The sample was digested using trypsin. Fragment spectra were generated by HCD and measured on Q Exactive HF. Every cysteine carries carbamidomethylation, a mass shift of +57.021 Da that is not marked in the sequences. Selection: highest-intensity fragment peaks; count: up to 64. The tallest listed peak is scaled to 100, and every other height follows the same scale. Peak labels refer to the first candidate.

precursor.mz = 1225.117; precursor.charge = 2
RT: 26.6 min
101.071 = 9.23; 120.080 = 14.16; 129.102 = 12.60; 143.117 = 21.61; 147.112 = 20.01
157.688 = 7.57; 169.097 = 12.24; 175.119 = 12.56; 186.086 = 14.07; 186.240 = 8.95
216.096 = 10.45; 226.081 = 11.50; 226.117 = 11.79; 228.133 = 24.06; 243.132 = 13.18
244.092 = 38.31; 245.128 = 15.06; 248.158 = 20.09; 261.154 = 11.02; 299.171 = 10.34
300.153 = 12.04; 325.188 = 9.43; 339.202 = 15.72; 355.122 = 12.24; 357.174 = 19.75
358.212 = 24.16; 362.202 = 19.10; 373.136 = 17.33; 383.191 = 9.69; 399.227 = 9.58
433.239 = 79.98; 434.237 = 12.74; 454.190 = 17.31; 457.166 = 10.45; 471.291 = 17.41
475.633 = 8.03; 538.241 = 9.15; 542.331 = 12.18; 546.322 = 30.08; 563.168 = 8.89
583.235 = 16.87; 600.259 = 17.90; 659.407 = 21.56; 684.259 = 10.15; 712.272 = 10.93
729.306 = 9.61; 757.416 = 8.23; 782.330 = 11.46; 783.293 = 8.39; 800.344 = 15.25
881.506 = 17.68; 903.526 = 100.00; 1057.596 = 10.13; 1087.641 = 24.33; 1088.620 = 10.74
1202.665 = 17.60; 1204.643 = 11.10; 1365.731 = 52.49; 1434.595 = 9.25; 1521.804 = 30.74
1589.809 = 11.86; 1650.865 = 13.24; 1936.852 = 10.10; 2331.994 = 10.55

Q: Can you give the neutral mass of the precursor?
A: It is 2448.219 Da, since (m/z − 1.00728) × 2 gives that value.

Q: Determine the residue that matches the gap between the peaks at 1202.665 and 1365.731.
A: The two peaks differ by 163.066; this matches tyrosine (Y), residue mass 163.063.

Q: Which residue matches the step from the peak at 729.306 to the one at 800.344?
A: For a gap of 71.038, the match is alanine (A), with residue mass 71.037.

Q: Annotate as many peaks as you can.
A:
m/z 147.112: y1
m/z 248.158: y2
m/z 362.202: y3
m/z 433.239: y4
m/z 546.322: y5
m/z 659.407: y6
m/z 903.526: y8
m/z 1087.641: y10
m/z 1202.665: y11
m/z 1365.731: y12
m/z 1521.804: y14
m/z 228.133: b3
m/z 357.174: b4
m/z 600.259: b6
m/z 729.306: b7
m/z 800.344: b8
m/z 129.102: y1-18
m/z 454.190: b5-17
m/z 583.235: b6-17
m/z 712.272: b7-17
m/z 782.330: b8-18
m/z 186.086: int. QG
m/z 216.096: int. NT
m/z 226.081: int. EN-18
m/z 243.132: int. LE
m/z 244.092: int. EN
m/z 245.128: int. PF
m/z 299.171: int. IAN
m/z 300.153: int. GLE
m/z 355.122: int. ENE-18
m/z 358.212: int. LPF
m/z 373.136: int. ENE
m/z 471.291: int. LPFL
m/z 542.331: int. PFLIA
m/z 101.071: Imm-Q
m/z 120.080: Imm-F

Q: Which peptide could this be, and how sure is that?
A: GGLENEEAQGVYDALPFLIANTK (prob. 99%)

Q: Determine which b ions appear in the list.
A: b3, b4, b6, b7 and b8.

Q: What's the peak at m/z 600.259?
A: The signal at m/z 600.259 corresponds to b6, namely the first 6 residues (GGLENE), charge 1+.